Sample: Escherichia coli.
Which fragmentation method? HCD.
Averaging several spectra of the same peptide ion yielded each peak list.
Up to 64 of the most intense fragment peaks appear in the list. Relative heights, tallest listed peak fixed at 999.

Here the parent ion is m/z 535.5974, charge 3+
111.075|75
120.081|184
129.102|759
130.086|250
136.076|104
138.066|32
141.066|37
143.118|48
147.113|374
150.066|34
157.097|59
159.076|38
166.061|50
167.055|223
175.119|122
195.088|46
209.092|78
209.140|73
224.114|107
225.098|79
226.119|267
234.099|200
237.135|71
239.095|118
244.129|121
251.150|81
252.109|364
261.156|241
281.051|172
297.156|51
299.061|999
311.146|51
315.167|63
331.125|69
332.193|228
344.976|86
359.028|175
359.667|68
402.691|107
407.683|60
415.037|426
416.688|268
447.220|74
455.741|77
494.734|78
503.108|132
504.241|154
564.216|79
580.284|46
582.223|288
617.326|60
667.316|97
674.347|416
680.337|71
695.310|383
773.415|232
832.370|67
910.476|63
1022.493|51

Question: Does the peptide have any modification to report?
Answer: Yes: deamidation on N14.

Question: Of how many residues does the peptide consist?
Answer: It has 17 residues.

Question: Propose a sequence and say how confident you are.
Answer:
1. GGHSGGEIHVGLGN(+0.98)ANK | confident

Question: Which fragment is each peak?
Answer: 147.113 [y1+], 261.156 [y2+], 332.193 [y3+], 447.220 [y4+], 224.114 [y4++], 504.241 [y5+], 617.326 [y6+], 674.347 [y7+], 773.415 [y8+], 910.476 [y9+], 455.741 [y9++], 252.109 [b3+], 582.223 [b7+], 695.310 [b8+], 832.370 [b9+], 416.688 [b9++], 494.734 [b11++], 129.102 [y1-H2O+], 130.086 [y1-NH3+], 244.129 [y2-NH3+], 315.167 [y3-NH3+], 234.099 [b3-H2O+], 564.216 [b7-H2O+], 407.683 [b9-H2O++], 667.316 [a8+], 157.097 [internal VG], 195.088 [internal GH], 209.140 [internal HV-CO], 225.098 [internal HS], 237.135 [internal HV], 251.150 [internal IH], 331.125 [internal SGGE]

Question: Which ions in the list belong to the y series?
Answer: y1, y2, y3, y4, y5, y6, y7, y8 and y9.